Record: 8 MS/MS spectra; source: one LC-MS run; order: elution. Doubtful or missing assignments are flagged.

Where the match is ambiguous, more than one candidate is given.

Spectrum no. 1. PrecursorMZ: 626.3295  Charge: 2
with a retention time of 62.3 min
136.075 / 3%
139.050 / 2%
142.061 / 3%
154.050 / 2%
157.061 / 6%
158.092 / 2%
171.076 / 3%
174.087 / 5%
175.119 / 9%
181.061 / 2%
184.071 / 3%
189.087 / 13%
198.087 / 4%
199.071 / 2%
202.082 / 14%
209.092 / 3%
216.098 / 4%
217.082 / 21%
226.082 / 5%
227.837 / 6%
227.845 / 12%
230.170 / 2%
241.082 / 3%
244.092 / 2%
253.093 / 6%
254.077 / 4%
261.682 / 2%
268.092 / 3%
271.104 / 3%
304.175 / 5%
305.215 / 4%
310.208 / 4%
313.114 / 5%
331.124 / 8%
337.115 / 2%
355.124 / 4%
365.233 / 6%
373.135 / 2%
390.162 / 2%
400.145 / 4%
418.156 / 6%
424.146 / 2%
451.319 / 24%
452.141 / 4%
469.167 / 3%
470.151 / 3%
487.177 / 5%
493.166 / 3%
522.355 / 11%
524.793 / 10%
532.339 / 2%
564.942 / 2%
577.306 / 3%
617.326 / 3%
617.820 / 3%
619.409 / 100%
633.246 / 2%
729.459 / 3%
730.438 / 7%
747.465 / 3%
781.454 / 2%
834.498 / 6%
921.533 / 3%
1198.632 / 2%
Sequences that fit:
  SENSSQPAK(tmtpro) (secure, 99%)
Mods: a TMTpro tag on K9; Monoisotopic mass: 1250.6427 Da; Bonds covered: 7 of 8; Order not fixed by the main ion series: S1-E2
Annotated peaks:
| m/z | ion |
|---|---|
| 619.41 | y3 |
| 451.32 | y1 |
| 217.08 | b2 |
| 202.08 | NS internal |
| 189.09 | a2 |
| 522.36 | y2 |
| 331.12 | b3 |
| 730.44 | y4-NH3 |
| 418.16 | b4 |
| 834.50 | y5 |
| 487.18 | b5-H2O |
| 174.09 | NS-CO internal |
| 313.11 | b3-H2O |
| 226.08 | EN-H2O internal |
| 400.15 | b4-H2O |
| 216.10 | SQ internal |
| 198.09 | SQ-H2O internal |
| 305.22 | intact tag |
| 184.07 | NS-H2O internal |
| 747.47 | y4 |
| 729.46 | y4-H2O |
| 617.33 | p-H2O^2 |
| 921.53 | y6 |
| 617.82 | p-NH3^2 |
| 244.09 | EN internal |
| 199.07 | b2-H2O |
| 390.16 | a4 |
| 633.25 | b6 |

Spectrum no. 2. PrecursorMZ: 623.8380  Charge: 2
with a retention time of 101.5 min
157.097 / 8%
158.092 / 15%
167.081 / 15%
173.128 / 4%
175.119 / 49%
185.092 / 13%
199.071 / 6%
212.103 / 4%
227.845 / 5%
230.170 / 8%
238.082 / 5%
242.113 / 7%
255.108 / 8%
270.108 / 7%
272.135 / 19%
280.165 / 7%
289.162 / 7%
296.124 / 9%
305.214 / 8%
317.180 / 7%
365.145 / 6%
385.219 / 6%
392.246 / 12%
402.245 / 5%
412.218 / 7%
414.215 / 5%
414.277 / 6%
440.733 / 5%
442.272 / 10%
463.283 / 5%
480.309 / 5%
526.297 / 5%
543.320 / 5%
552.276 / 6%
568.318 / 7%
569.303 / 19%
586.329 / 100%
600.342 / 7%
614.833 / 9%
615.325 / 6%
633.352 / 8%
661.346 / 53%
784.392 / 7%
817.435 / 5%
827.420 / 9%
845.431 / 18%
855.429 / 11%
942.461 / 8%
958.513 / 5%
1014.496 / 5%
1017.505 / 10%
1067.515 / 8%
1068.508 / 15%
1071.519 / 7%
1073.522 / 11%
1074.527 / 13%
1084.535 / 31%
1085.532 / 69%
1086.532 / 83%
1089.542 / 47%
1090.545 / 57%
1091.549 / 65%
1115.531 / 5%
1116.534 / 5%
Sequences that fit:
  (tmtpro)-SAS(-h2o)EPSLNR (probable, 85%)
Mods: a TMTpro tag on the N-terminus and dehydration on S3; Monoisotopic mass: 1245.6638 Da; Bonds covered: 6 of 8; Order not fixed by the main ion series: S3-E4, P5-S6
Annotated peaks:
| m/z | ion |
|---|---|
| 586.33 | y5 |
| 661.35 | b4 |
| 175.12 | y1 |
| 569.30 | y5-NH3 |
| 272.14 | y2-NH3 |
| 845.43 | b6 |
| 158.09 | y1-NH3 |
| 392.25 | b1 |
| 855.43 | y8 |
| 614.83 | p-H2O^2 |
| 827.42 | b6-H2O |
| 296.12 | S(-h2o)EP internal |
| 633.35 | a4 |
| 305.21 | intact tag |
| 289.16 | y2 |
| 270.11 | AS(-h2o)E internal |
| 412.22 | PSLN internal |
| 784.39 | y7 |
| 568.32 | y5-H2O |
| 615.33 | p-NH3^2 |
| 385.22 | y3-NH3 |
| 402.25 | y3 |
| 958.51 | b7 |
| 463.28 | b2 |
| 817.44 | a6 |

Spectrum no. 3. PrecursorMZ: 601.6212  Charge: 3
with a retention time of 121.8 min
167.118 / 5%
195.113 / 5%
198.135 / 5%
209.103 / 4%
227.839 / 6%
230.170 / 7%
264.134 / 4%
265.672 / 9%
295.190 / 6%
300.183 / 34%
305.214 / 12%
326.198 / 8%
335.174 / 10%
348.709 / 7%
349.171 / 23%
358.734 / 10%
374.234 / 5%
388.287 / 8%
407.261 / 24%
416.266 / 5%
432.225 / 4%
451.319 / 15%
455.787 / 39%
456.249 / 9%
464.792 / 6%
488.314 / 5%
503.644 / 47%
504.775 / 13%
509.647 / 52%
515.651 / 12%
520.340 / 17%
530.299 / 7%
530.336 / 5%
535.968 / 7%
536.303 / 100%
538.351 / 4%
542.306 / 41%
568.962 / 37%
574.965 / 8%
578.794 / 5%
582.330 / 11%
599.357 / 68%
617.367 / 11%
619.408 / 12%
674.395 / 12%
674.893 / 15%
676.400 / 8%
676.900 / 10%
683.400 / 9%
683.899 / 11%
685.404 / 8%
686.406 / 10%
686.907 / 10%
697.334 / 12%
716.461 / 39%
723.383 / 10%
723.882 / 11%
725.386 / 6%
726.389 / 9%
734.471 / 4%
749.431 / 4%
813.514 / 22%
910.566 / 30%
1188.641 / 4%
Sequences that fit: no peptide assigned

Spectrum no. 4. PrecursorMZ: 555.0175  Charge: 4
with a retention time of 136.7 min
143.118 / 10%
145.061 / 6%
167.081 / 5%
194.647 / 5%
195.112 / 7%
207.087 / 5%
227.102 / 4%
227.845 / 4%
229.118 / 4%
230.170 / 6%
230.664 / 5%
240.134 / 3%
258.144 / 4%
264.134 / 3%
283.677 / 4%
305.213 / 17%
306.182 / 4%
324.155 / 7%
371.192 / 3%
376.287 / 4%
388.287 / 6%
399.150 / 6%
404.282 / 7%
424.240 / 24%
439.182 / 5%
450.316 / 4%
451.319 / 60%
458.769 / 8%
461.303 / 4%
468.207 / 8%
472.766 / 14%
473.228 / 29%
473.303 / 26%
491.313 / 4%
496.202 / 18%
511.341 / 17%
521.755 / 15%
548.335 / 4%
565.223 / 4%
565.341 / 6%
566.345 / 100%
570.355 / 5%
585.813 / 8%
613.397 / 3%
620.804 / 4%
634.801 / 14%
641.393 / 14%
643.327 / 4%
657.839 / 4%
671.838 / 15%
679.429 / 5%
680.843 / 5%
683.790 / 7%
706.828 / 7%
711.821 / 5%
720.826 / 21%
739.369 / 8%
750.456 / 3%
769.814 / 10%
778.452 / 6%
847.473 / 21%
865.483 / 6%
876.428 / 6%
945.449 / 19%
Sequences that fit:
  (tmtpro)-VS(ph)PAHS(ph)PPEN(deam)GLDK(tmtpro) (probable, 90%)
Mods: a TMTpro tag on the N-terminus, phosphorylation on S2, phosphorylation on S6, deamidation on N10 and a TMTpro tag on K14; Monoisotopic mass: 2216.0413 Da; Bonds covered: 7 of 13; Order not fixed by the main ion series: S2-A4, S6-E9, N10-G11
Annotated peaks:
| m/z | ion |
|---|---|
| 566.35 | y2 |
| 451.32 | y1 |
| 473.23 | b6-H3PO4^2 |
| 473.30 | b2-H3PO4 |
| 720.83 | b11-H3PO4^2 |
| 945.45 | b6-H3PO4 |
| 496.20 | PPEN(deam)G internal |
| 305.21 | intact tag |
| 521.76 | b7-H3PO4^2 |
| 634.80 | b9-H3PO4^2 |
| 641.39 | b4-H3PO4 |
| 769.81 | b11^2 |
| 739.37 | b4 |
| 324.16 | PPE internal |
| 404.28 | b1 |
| 683.79 | b9^2 |
| 195.11 | PP internal |
| 399.15 | PEN(deam)G internal |
| 778.45 | b5-H3PO4 |
| 876.43 | b5 |
| 439.18 | PPEN(deam) internal |
| 679.43 | y3 |
| 570.36 | b3-H3PO4 |
| 548.34 | y2-H2O |
| 283.68 | y2^2 |
| 229.12 | LD internal |
| 227.10 | PE internal |
| 376.29 | a1 |

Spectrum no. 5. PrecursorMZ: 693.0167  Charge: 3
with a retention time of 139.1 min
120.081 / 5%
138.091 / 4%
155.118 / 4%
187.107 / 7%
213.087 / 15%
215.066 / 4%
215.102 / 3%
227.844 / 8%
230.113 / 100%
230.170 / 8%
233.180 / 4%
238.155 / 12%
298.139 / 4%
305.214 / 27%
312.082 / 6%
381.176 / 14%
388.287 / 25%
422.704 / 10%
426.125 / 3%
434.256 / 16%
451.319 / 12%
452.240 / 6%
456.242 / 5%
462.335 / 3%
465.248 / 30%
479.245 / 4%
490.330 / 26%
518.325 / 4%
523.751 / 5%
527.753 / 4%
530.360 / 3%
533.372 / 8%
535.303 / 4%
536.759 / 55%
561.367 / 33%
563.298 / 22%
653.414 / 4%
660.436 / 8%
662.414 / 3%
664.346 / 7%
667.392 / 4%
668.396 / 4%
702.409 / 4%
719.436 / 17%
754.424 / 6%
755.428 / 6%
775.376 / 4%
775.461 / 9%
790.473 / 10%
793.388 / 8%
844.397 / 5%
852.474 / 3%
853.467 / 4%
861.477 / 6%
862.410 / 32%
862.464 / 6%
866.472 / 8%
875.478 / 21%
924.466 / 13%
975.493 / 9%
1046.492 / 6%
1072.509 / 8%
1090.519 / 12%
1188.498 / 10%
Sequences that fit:
  (tmtpro)-EEETS(ph)IDVAGK(tmtpro)PN (probable, 95%)
Mods: a TMTpro tag on the N-terminus, phosphorylation on S5 and a TMTpro tag on K11; Monoisotopic mass: 2076.0273 Da; Bonds covered: 8 of 12; Order not fixed by the main ion series: E3-T4, S5-D7, P12-N13
Annotated peaks:
| m/z | ion |
|---|---|
| 230.11 | y2 |
| 561.37 | AGK(tmtpro) internal |
| 862.41 | b5-H3PO4 |
| 305.21 | intact tag |
| 490.33 | GK(tmtpro) internal |
| 563.30 | b2 |
| 875.48 | b11-H3PO4^2 |
| 719.44 | y4 |
| 434.26 | b1 |
| 213.09 | y2-NH3 |
| 924.47 | b11^2 |
| 1090.52 | b7-H3PO4 |
| 790.47 | y5 |
| 1188.50 | b7 |
| 975.49 | b6-H3PO4 |
| 793.39 | b4 |
| 660.44 | VAGK(tmtpro) internal |
| 664.35 | a3 |
| 187.11 | DV-CO internal |
| 535.30 | a2 |
| 702.41 | y4-NH3 |
| 775.38 | b4-H2O |
| 462.34 | GK(tmtpro)-CO internal |
| 662.41 | y3 |
| 215.10 | DV internal |
| 530.36 | K(tmtpro)P internal |

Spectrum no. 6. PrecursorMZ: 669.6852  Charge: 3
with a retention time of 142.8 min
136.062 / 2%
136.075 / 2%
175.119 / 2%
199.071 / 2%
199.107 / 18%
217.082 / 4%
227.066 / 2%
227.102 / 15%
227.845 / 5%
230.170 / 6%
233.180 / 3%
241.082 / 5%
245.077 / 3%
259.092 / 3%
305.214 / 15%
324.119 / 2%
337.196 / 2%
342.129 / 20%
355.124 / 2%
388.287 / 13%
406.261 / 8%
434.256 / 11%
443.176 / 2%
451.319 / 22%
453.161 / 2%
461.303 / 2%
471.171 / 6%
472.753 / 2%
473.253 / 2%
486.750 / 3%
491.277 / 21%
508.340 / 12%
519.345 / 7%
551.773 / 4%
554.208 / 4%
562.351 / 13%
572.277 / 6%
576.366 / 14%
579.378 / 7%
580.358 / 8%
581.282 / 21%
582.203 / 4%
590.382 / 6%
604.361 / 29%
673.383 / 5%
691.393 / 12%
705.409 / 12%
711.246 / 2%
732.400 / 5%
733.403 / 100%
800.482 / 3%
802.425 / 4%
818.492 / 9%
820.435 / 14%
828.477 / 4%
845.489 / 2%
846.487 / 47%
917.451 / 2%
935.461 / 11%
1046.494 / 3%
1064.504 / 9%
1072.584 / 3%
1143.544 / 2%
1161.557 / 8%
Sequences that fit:
  (tmtpro)-EGLELPEDEE(-h2o)EK(tmtpro) (favoured, 65%)
  (tmtpro)-EGLELPEDEEE(-h2o)K(tmtpro) (outside chance, 20%)
Localization is not certain.
Annotated peaks (best match):
| m/z | ion |
|---|---|
| 733.40 | b4 |
| 846.49 | b5 |
| 604.36 | b3 |
| 451.32 | y1 |
| 581.28 | y7^2 |
| 491.28 | b2 |
| 342.13 | PED internal |
| 199.11 | PE-CO internal |
| 227.10 | PE internal |
| 305.21 | intact tag |
| 820.44 | y4 |
| 576.37 | a3 |
| 562.35 | y2-H2O |
| 691.39 | y3 |
| 705.41 | a4 |
| 434.26 | b1 |
| 935.46 | y5 |
| 1064.50 | y6 |
| 818.49 | a5 |
| 1161.56 | y7 |
| 406.26 | a1 |
| 580.36 | y2 |
| 471.17 | PEDE internal |
| 572.28 | y7-H2O^2 |
| 241.08 | EE(-h2o) internal |
| 673.38 | y3-H2O |
| 802.43 | y4-H2O |
| 217.08 | ED-CO internal |
| 582.20 | PEDEE(-h2o) internal |
| 828.48 | b5-H2O |
| 1046.49 | y6-H2O |
| 245.08 | ED internal |
| 1072.58 | b7 |
| 711.25 | PEDEE(-h2o)E internal |
| 917.45 | y5-H2O |
| 337.20 | y3-H2O^2 |
| 227.07 | ED-H2O internal |
| 1143.54 | y7-H2O |
| 324.12 | PED-H2O internal |

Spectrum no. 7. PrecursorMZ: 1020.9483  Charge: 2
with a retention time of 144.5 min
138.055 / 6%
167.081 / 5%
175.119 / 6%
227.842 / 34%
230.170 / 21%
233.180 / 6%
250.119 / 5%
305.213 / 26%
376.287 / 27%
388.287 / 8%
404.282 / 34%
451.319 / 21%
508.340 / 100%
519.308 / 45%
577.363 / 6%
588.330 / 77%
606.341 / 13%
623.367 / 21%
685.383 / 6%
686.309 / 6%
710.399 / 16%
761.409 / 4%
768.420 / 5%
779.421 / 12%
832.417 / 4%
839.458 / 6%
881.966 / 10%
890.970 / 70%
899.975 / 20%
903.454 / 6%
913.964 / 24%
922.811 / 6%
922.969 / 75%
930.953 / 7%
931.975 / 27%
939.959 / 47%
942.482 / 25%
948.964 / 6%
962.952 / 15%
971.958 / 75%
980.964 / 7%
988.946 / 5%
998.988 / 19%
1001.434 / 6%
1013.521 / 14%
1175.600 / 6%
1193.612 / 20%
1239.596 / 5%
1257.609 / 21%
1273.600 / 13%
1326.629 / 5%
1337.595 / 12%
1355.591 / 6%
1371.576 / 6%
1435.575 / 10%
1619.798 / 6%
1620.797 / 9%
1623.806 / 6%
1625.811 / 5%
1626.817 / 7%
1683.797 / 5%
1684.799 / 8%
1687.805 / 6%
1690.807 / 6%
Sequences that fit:
  (tmtpro)-VDS(ph)PM(ox)AYS(ph)SN(deam)GK(tmtpro) (probable, 85%)
Mods: a TMTpro tag on the N-terminus, phosphorylation on S3, oxidation on M5, phosphorylation on S8, deamidation on N10 and a TMTpro tag on K12; Monoisotopic mass: 2039.8809 Da; Bonds covered: 8 of 11; Order not fixed by the main ion series: P4-A6, Y7-S8
Annotated peaks:
| m/z | ion |
|---|---|
| 508.34 | y2 |
| 588.33 | b3-H3PO4 |
| 971.96 | p-H3PO4^2 |
| 519.31 | b2 |
| 404.28 | b1 |
| 376.29 | a1 |
| 305.21 | intact tag |
| 942.48 | y6-H3PO4 |
| 451.32 | y1 |
| 1257.61 | y9-H3PO4 |
| 623.37 | y3 |
| 710.40 | y4 |
| 1013.52 | y7-H3PO4 |
| 606.34 | y3-NH3 |
| 779.42 | y5-H3PO4 |
| 1435.58 | b10-H3PO4 |
| 686.31 | b3 |
| 1355.59 | y9 |
| 685.38 | b4-H3PO4 |
| 1001.43 | b6 |
| 903.45 | b6-H3PO4 |
| 988.95 | p-CH4SO^2 |
| 832.42 | b5-H3PO4 |

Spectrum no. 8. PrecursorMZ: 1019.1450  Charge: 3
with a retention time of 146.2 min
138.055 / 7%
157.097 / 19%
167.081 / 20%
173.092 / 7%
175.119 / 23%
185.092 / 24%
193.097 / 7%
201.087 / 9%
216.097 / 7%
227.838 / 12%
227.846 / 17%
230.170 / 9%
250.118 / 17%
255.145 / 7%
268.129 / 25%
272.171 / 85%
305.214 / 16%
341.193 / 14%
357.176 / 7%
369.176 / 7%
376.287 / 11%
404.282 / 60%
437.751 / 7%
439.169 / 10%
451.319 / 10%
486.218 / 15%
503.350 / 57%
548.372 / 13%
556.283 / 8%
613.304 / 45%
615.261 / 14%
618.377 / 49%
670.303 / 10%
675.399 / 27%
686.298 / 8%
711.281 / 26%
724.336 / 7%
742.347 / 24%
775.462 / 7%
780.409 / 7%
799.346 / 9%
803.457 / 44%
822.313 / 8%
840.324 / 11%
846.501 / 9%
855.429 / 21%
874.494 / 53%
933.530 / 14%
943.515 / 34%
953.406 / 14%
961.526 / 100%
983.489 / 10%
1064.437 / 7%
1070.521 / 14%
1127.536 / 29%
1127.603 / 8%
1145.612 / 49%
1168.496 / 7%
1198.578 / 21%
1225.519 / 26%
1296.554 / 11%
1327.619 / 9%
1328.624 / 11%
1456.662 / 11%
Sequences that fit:
  (tmtpro)-VVN(deam)GQASPSPSTAEEAGSQLEGSQS(ph)PR (probable, 90%)
Mods: a TMTpro tag on the N-terminus, deamidation on N3 and phosphorylation on S25; Monoisotopic mass: 3054.4104 Da; Bonds covered: 17 of 26; Order not fixed by the main ion series: P8-S9, P10-E15, S18-Q19, G22-Q24
Annotated peaks:
| m/z | ion |
|---|---|
| 961.53 | b7 |
| 272.17 | y2 |
| 404.28 | b1 |
| 503.35 | b2 |
| 874.49 | b6 |
| 618.38 | b3 |
| 1145.61 | b9 |
| 613.30 | y6-H3PO4 |
| 803.46 | b5 |
| 943.52 | b7-H2O |
| 1127.54 | y11-H3PO4 |
| 675.40 | b4 |
| 711.28 | y6 |
| 1225.52 | y11 |
| 185.09 | SP internal |
| 742.35 | y7-H3PO4 |
| 175.12 | y1 |
| 1198.58 | y12-H3PO4 |
| 855.43 | y8-H3PO4 |
| 167.08 | SP-H2O internal |
| 157.10 | SP-CO internal |
| 305.21 | intact tag |
| 486.22 | PSTAE internal |
| 933.53 | a7 |
| 615.26 | PSTAEE internal |
| 953.41 | y8 |
| 1070.52 | y10-H3PO4 |
| 341.19 | y3-H3PO4 |
| 376.29 | a1 |
| 1296.55 | y12 |
| 1456.66 | y14-H3PO4 |
| 1328.62 | y13-H3PO4+i |
| 840.32 | y7 |
| 439.17 | y3 |
| 983.49 | y9-H3PO4 |
| 1327.62 | y13-H3PO4 |
| 201.09 | AE internal |
| 846.50 | a6 |
| 1127.60 | b9-H2O |
| 822.31 | y7-H2O |
| 556.28 | y5-H3PO4 |
| 1168.50 | y10 |
| 369.18 | SPSP internal |
| 255.15 | y2-NH3 |
| 216.10 | SQ internal |
| 357.18 | PSTA internal |
| 173.09 | TA internal |
| 1064.44 | y9-NH3 |
| 775.46 | a5 |

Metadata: Species of origin: Homo sapiens. Experimental condition: method: TMTpro 18-plex, Orbitrap HCD MS2. Enzymatic digestion was performed using trypsin. Fragmentation method: HCD.